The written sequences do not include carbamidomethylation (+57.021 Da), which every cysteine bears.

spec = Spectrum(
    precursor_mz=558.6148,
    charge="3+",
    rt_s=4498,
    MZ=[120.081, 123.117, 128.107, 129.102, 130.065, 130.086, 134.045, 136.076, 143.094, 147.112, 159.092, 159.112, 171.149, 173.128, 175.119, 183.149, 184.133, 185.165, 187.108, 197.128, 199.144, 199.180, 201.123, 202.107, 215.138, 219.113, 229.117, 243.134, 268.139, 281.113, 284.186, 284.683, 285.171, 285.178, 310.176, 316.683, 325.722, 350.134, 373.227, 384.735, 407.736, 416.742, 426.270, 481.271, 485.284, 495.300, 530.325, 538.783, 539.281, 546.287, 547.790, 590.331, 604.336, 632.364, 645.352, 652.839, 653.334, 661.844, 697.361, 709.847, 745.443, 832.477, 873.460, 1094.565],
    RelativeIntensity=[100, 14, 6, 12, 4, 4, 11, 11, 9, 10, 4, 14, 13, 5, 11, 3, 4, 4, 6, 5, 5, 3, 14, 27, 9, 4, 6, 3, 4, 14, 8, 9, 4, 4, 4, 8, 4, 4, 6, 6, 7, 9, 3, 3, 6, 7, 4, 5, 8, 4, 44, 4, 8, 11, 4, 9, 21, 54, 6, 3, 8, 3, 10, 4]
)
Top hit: QRPIHLSFDIDAFD, probability 0.99
Precursor mass error: +1.0 ppm
Backbone bonds with an ion: 10 of 13
Protein: Arginase-2, mitochondrial (Arg2, O08691)
Protein positions: 243-256
Species: Mus musculus
Measured neutral mass: 1672.823 Da
Residues the ladder does not order: Q1-R2, P3-I4, F8-D9
What each peak is: 134.045: y1+ | 281.113: y2+ | 285.171: b2+ | 495.300: b4+ | 632.364: b5+ | 316.683: b5++ | 745.443: b6+ | 373.227: b6++ | 832.477: b7+ | 416.742: b7++ | 1094.565: b9+ | 547.790: b9++ | 604.336: b10++ | 661.844: b11++ | 697.361: b12++ | 268.139: b2-NH3+ | 407.736: b7-H2O++ | 481.271: b8-H2O++ | 538.783: b9-H2O++ | 539.281: b9-NH3++ | 652.839: b11-H2O++ | 653.334: b11-NH3++ | 173.128: int LS-CO | 201.123: int LS | 219.113: int AF | 229.117: int DI | 350.134: int SFD | 120.081: immonium F

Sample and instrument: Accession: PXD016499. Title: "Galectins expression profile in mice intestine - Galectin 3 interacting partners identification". Taxon: Mus musculus. Experimental condition: strain: C57BL/6; material: jejunum enterocytes. The digestion used trypsin. How were the ions fragmented? By HCD.